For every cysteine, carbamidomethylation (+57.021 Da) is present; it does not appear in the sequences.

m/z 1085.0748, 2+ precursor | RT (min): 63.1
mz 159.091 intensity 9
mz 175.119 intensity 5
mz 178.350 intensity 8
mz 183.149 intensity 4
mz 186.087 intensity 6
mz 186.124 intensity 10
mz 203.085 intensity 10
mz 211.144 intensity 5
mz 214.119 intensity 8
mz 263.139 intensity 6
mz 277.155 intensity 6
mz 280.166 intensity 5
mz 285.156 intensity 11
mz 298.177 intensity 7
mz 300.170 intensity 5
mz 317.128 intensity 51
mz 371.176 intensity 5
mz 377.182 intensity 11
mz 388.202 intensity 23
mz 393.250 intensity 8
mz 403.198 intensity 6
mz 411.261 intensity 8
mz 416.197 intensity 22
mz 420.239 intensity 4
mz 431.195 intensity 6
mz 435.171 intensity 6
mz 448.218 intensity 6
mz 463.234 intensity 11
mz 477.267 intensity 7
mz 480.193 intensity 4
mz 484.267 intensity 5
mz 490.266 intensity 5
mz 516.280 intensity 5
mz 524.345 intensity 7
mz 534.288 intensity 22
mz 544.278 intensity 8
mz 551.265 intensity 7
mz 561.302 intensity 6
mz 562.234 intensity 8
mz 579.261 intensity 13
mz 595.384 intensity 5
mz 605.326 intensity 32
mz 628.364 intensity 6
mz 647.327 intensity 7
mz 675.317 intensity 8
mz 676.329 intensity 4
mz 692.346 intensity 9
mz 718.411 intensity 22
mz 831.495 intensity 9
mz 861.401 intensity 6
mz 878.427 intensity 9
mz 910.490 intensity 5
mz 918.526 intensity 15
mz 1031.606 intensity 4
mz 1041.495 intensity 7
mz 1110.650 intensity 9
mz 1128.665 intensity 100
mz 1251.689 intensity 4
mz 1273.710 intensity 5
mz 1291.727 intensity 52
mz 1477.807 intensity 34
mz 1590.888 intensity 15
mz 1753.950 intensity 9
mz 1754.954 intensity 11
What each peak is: y(5) 477.27, y(6) +G 534.29, y(7) +A 605.33, y(8) +I 718.41, y(9) +I 831.50, y(10) +S 918.53, y(11) +L 1031.61, y(12) +P 1128.67, y(13) +Y 1291.73, y(14) +W 1477.81, y(15) +L 1590.89, y(16) +Y 1753.95, b(2) +MA 203.09, b(3) +N 317.13, b(4) +V 416.20, b(5) +Y 579.26, b(6) +L 692.35, b(7) +W 878.43, b(8) +Y 1041.50, y(6)-H2O 516.28, y(12)-H2O 1110.65, y(13)-H2O 1273.71, b(5)-NH3 562.23, b(6)-NH3 675.32, b(7)-NH3 861.40, a(4) 388.20, a(5) 551.27, PL-CO internal 183.15, AN internal 186.09, NV-CO internal 186.12, PL internal 211.14, NV internal 214.12, VY internal 263.14, YL internal 277.16, PLS-H2O internal 280.17, ANV internal 285.16, PLS internal 298.18, LW internal 300.17, NVY internal 377.18, PLSI internal 411.26, ANVY internal 448.22, YLW internal 463.23, NVYL internal 490.27, PLSII internal 524.35, PLSIIA internal 595.38, imm W 159.09, y(16) iso1 1754.95
Peptide matches: {"MANVYLWYPLSIIAGGTTAK": "99%"}
Calculated monoisotopic mass: 2168.1340 Da | Matched intensity: 87% | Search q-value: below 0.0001 | From protein: Protein HHL1, chloroplastic (HHL1, Q8LDL0) | Species: Arabidopsis thaliana

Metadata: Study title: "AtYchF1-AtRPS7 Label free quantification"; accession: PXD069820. This one is from Arabidopsis thaliana. Conditions of this sample: material: whole seedlings; time: 11 days old. Proteolytic enzyme: trypsin. The instrument in this experiment was Orbitrap Fusion Lumos; ions were fragmented by HCD.